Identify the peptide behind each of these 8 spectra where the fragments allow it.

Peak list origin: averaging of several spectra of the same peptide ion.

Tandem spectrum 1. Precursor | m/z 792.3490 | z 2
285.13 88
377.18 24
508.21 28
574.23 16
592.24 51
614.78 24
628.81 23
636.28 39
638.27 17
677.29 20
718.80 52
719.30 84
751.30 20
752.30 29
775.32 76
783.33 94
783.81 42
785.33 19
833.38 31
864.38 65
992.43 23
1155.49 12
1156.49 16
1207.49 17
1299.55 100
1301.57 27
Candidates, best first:
#1 FHGSYQLDQMDSR | confident, 99%
Assigned peaks:
285.13 88 b2
377.18 24 y3
508.21 28 y4
574.23 16 b5-H2O
592.24 51 b5
614.78 24 ?
628.81 23 ?
636.28 39 y5
638.27 17 ?
677.29 20 ?
718.80 52 y12^2
719.30 84 y12^2 M+1
751.30 20 y6
752.30 29 ?
775.32 76 ?
783.33 94 prec-H2O^2
783.81 42 prec-NH3^2
785.33 19 ?
833.38 31 b7
864.38 65 y7
992.43 23 y8
1155.49 12 y9
1156.49 16 y9 M+1
1207.49 17 b10
1299.55 100 y11
1301.57 27 ?

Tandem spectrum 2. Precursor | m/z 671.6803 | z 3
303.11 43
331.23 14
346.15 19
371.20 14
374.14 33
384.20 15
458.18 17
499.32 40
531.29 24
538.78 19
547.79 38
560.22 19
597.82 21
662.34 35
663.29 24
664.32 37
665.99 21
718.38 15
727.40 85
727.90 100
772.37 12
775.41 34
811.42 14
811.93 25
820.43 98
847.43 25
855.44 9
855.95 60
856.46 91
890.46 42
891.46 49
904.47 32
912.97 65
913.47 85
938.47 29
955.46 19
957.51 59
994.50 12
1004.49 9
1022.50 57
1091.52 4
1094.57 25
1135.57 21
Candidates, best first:
#1 GMNAWLFVHTEEVPAALK | confident, 99%
Assigned peaks:
303.11 43 b3
331.23 14 y3
346.15 19 a4
371.20 14 int. AWL
374.14 33 b4
384.20 15 int. FVH
458.18 17 ?
499.32 40 y5
531.29 24 ?
538.78 19 y10-H2O^2
547.79 38 y10^2
560.22 19 b5
597.82 21 ?
662.34 35 y12-NH3^2
663.29 24 ?
664.32 37 ?
665.99 21 prec-NH3^3
718.38 15 y13-H2O^2
727.40 85 y13^2
727.90 100 y13^2 M+1
772.37 12 ?
775.41 34 ?
811.42 14 y14-H2O^2
811.93 25 y14-NH3^2
820.43 98 y14^2
847.43 25 ?
855.44 9 ?
855.95 60 y15^2
856.46 91 y8
890.46 42 ?
891.46 49 ?
904.47 32 y16-NH3^2
912.97 65 y16^2
913.47 85 y16^2 M+1
938.47 29 ?
955.46 19 ?
957.51 59 y9
994.50 12 ?
1004.49 9 ?
1022.50 57 ?
1091.52 4 ?
1094.57 25 y10
1135.57 21 ?

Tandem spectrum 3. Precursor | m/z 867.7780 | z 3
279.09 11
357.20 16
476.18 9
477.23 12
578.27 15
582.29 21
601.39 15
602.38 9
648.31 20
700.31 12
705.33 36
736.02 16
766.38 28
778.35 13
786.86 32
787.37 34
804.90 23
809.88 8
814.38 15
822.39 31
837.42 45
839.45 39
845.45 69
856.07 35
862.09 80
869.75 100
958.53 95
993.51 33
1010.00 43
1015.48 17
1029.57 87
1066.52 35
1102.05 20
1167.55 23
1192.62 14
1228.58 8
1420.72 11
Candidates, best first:
#1 FNKVNYAGVSTNNYALDEILEVK | probable, 90%
Assigned peaks:
279.09 11 ?
357.20 16 y3-H2O
476.18 9 ?
477.23 12 ?
578.27 15 ?
582.29 21 b11-H2O^2
601.39 15 y5
602.38 9 y5 M+1
648.31 20 b12^2
700.31 12 ?
705.33 36 b13^2
736.02 16 ?
766.38 28 b6
778.35 13 b14-NH3^2
786.86 32 b14^2
787.37 34 b14^2 M+1
804.90 23 y14^2
809.88 8 ?
814.38 15 ?
822.39 31 b15^2
837.42 45 b7
839.45 39 ?
845.45 69 y7
856.07 35 ?
862.09 80 prec-NH3^3
869.75 100 ?
958.53 95 y8
993.51 33 b9
1010.00 43 ?
1015.48 17 ?
1029.57 87 y9
1066.52 35 ?
1102.05 20 ?
1167.55 23 ?
1192.62 14 y10
1228.58 8 ?
1420.72 11 y12

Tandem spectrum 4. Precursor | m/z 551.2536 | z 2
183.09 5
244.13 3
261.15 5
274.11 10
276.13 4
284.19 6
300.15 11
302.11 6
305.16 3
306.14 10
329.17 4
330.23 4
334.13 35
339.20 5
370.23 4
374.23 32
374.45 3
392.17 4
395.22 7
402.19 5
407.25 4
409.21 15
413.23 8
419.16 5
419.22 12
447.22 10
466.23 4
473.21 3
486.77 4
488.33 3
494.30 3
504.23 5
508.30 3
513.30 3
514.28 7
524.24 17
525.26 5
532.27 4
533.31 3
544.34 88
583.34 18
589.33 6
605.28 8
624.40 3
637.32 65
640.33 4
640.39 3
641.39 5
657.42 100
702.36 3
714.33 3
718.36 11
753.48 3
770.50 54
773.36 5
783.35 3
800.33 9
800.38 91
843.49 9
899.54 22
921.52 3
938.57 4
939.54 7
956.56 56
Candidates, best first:
#1 DWYLDSFR | confident, 99%
Assigned peaks:
183.09 5 ?
244.13 3 ?
261.15 5 ?
274.11 10 a2
276.13 4 ?
284.19 6 ?
300.15 11 ?
302.11 6 b2
305.16 3 y2-NH3
306.14 10 ?
329.17 4 ?
330.23 4 ?
334.13 35 ?
339.20 5 ?
370.23 4 ?
374.23 32 ?
374.45 3 ?
392.17 4 int. YLD
395.22 7 ?
402.19 5 ?
407.25 4 ?
409.21 15 y3
413.23 8 ?
419.16 5 ?
419.22 12 ?
447.22 10 ?
466.23 4 ?
473.21 3 ?
486.77 4 ?
488.33 3 ?
494.30 3 ?
504.23 5 ?
508.30 3 ?
513.30 3 ?
514.28 7 ?
524.24 17 y4
525.26 5 ?
532.27 4 ?
533.31 3 ?
544.34 88 ?
583.34 18 ?
589.33 6 ?
605.28 8 ?
624.40 3 ?
637.32 65 y5
640.33 4 ?
640.39 3 ?
641.39 5 ?
657.42 100 ?
702.36 3 ?
714.33 3 ?
718.36 11 ?
753.48 3 ?
770.50 54 ?
773.36 5 ?
783.35 3 y6-NH3
800.33 9 ?
800.38 91 y6
843.49 9 ?
899.54 22 ?
921.52 3 ?
938.57 4 ?
939.54 7 ?
956.56 56 ?

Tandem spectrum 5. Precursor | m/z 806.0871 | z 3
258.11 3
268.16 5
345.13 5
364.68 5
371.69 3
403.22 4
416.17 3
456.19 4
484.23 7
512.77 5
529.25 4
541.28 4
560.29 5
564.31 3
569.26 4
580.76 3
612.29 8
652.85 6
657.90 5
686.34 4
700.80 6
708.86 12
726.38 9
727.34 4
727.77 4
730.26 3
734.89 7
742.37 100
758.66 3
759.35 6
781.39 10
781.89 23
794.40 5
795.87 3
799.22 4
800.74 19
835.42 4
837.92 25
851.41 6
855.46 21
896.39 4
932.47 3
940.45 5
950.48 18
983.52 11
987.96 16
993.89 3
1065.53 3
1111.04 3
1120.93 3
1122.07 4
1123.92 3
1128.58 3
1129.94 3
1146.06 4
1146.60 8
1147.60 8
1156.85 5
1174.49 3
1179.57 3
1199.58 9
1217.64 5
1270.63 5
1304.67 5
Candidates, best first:
#1 EITAVAHEVPVASEQIPQNDIR | probable, 90%
Assigned peaks:
258.11 3 int. EQ
268.16 5 ?
345.13 5 ?
364.68 5 ?
371.69 3 y6^2
403.22 4 y3
416.17 3 int. ASEQ
456.19 4 ?
484.23 7 int. PVASE
512.77 5 ?
529.25 4 ?
541.28 4 ?
560.29 5 ?
564.31 3 ?
569.26 4 ?
580.76 3 ?
612.29 8 int. PVASEQ
652.85 6 b13^2
657.90 5 ?
686.34 4 ?
700.80 6 ?
708.86 12 ?
726.38 9 ?
727.34 4 ?
727.77 4 ?
730.26 3 ?
734.89 7 ?
742.37 100 y6
758.66 3 ?
759.35 6 ?
781.39 10 b15^2
781.89 23 ?
794.40 5 ?
795.87 3 ?
799.22 4 ?
800.74 19 ?
835.42 4 ?
837.92 25 b16^2
851.41 6 b8
855.46 21 y7
896.39 4 ?
932.47 3 b9-H2O
940.45 5 ?
950.48 18 b9
983.52 11 y8
987.96 16 ?
993.89 3 ?
1065.53 3 ?
1111.04 3 ?
1120.93 3 ?
1122.07 4 ?
1123.92 3 ?
1128.58 3 b11-H2O
1129.94 3 ?
1146.06 4 ?
1146.60 8 b11
1147.60 8 b11 M+1
1156.85 5 ?
1174.49 3 ?
1179.57 3 ?
1199.58 9 y10
1217.64 5 b12
1270.63 5 y11
1304.67 5 b13

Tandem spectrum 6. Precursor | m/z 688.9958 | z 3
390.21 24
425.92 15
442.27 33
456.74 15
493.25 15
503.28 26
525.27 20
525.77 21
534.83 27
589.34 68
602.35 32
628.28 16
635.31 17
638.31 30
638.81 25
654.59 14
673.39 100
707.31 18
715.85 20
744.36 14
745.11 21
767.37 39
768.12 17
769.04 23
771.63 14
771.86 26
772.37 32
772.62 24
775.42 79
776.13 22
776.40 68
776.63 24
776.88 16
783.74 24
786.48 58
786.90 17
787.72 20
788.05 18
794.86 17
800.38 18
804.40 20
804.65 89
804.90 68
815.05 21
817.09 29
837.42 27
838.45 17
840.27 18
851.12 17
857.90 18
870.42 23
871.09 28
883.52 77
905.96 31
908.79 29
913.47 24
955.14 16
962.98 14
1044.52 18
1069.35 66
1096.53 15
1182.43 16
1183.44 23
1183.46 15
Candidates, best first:
#1 EPTFC(cam)M(ox)GDDIPLAVLSQR | probable, 90%
Species: Zea mays
Assigned peaks:
390.21 24 y3
425.92 15 ?
442.27 33 y8^2
456.74 15 ?
493.25 15 ?
503.28 26 y4
525.27 20 ?
525.77 21 ?
534.83 27 ?
589.34 68 ?
602.35 32 y5
628.28 16 ?
635.31 17 ?
638.31 30 ?
638.81 25 ?
654.59 14 ?
673.39 100 y6
707.31 18 ?
715.85 20 y13^2
744.36 14 ?
745.11 21 ?
767.37 39 ?
768.12 17 ?
769.04 23 ?
771.63 14 ?
771.86 26 ?
772.37 32 ?
772.62 24 ?
775.42 79 ?
776.13 22 ?
776.40 68 ?
776.63 24 ?
776.88 16 ?
783.74 24 ?
786.48 58 y7
786.90 17 ?
787.72 20 ?
788.05 18 ?
794.86 17 ?
800.38 18 ?
804.40 20 ?
804.65 89 ?
804.90 68 ?
815.05 21 ?
817.09 29 ?
837.42 27 ?
838.45 17 ?
840.27 18 ?
851.12 17 ?
857.90 18 ?
870.42 23 ?
871.09 28 ?
883.52 77 y8
905.96 31 ?
908.79 29 ?
913.47 24 ?
955.14 16 ?
962.98 14 ?
1044.52 18 ?
1069.35 66 b9
1096.53 15 ?
1182.43 16 b10
1183.44 23 b10 M+1
1183.46 15 ?

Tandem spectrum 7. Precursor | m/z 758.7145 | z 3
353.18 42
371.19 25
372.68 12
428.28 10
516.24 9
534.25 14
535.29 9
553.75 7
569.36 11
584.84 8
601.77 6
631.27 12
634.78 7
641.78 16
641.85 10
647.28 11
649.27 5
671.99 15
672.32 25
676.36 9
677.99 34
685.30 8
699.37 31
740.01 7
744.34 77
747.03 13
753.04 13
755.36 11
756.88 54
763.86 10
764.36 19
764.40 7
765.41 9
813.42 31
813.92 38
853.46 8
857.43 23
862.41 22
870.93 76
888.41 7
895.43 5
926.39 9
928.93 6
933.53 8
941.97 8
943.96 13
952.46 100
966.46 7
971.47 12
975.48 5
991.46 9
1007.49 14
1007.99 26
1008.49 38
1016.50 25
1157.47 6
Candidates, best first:
#1 ELQYDLDN(deam)NVHYLDIAPLK | likely, 75%
#2 ELQYDLDNN(deam)VHYLDIAPLK | unlikely, 25%
Positional isomers that this scan does not fully resolve.
Assigned peaks for the first candidate:
353.18 42 b3-H2O
371.19 25 b3
372.68 12 ?
428.28 10 y4
516.24 9 b4-H2O
534.25 14 b4
535.29 9 y9^2
553.75 7 ?
569.36 11 ?
584.84 8 y10^2
601.77 6 ?
631.27 12 b5-H2O
634.78 7 ?
641.78 16 ?
641.85 10 y11^2
647.28 11 ?
649.27 5 b5
671.99 15 ?
672.32 25 ?
676.36 9 ?
677.99 34 y17^3
685.30 8 ?
699.37 31 y12^2
740.01 7 ?
744.34 77 b6-H2O
747.03 13 ?
753.04 13 prec-NH3^3
755.36 11 ?
756.88 54 y13^2
763.86 10 ?
764.36 19 ?
764.40 7 ?
765.41 9 ?
813.42 31 y14^2
813.92 38 y14^2 M+1
853.46 8 ?
857.43 23 ?
862.41 22 y15-NH3^2
870.93 76 y15^2
888.41 7 ?
895.43 5 ?
926.39 9 ?
928.93 6 ?
933.53 8 ?
941.97 8 ?
943.96 13 y16-NH3^2
952.46 100 y16^2
966.46 7 ?
971.47 12 ?
975.48 5 ?
991.46 9 ?
1007.49 14 y17-H2O^2
1007.99 26 y17-H2O^2 M+1
1008.49 38 y17-H2O^2 M+2
1016.50 25 y17^2
1157.47 6 ?

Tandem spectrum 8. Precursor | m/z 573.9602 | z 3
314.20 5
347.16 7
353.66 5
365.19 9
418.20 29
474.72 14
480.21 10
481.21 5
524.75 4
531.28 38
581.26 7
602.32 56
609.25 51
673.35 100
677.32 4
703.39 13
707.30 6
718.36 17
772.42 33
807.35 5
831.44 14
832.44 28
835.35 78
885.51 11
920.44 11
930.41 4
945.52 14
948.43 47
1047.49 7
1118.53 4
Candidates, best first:
#1 GAHVDEPELVAALADGR | confident, 99%
Assigned peaks:
314.20 5 ?
347.16 7 y3
353.66 5 b7^2
365.19 9 b4
418.20 29 y4
474.72 14 b9^2
480.21 10 b5
481.21 5 b5 M+1
524.75 4 ?
531.28 38 y5
581.26 7 a6
602.32 56 y6
609.25 51 b6
673.35 100 y7
677.32 4 ?
703.39 13 ?
707.30 6 ?
718.36 17 ?
772.42 33 y8
807.35 5 a8
831.44 14 ?
832.44 28 ?
835.35 78 b8
885.51 11 y9
920.44 11 a9
930.41 4 b9-H2O
945.52 14 ?
948.43 47 b9
1047.49 7 b10
1118.53 4 b11

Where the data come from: Sample source (organism): Zea mays. Fragmentation = CID.